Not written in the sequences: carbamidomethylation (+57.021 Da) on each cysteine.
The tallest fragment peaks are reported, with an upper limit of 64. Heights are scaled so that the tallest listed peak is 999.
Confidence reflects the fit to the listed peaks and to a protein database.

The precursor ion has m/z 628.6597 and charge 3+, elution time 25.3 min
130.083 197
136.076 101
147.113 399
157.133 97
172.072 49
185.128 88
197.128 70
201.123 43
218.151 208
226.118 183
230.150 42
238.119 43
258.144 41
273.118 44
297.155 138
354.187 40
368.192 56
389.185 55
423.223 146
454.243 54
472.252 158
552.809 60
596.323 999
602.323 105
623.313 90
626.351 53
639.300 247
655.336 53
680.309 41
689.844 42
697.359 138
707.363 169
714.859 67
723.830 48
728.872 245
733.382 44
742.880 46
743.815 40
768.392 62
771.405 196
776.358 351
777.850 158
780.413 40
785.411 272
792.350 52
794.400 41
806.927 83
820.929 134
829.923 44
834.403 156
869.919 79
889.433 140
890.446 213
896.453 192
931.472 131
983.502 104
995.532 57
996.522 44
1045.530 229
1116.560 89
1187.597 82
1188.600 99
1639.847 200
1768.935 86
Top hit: NGTKAPQAAGVIHTDFEK [99%]
Mods: none
Molecular formula: C82H130N24O27
Precursor error: +1.9 ppm
Bond coverage: 12 of 17
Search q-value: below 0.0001
Source protein: Obg-like ATPase 1 (SMACR_04940, A0A8S8ZFH1)
Protein positions: 532-549
Species: Sordaria macrospora
Neutral mass: 1882.957 Da
Fragment ions: 147.113 (y1); 172.072 (b2); 258.144 (y2-H2O); 273.118 (b3); 297.155 (int APQ); 368.192 (int APQA); 423.223 (y3); 454.243 (b5-H2O); 472.252 (b5); 639.300 (y5); 697.359 (b7); 733.382 (y14-H2O 2+); 768.392 (b8); 776.358 (y6); 889.433 (y7); 896.453 (b10); 995.532 (b11); 1045.530 (y9); 1116.560 (y10); 1187.597 (y11); 1188.600 (y11 isotope)

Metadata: Sampled organism(s): Sordaria macrospora. Conditions of this sample: strain: R19027 (wild type); genotype: wild type; genome: PRJNA391581; material: mycelium; time: 7 days; medium: BMM liquid medium; method: trypsin digestion, pH 8. Protease for the digest: trypsin.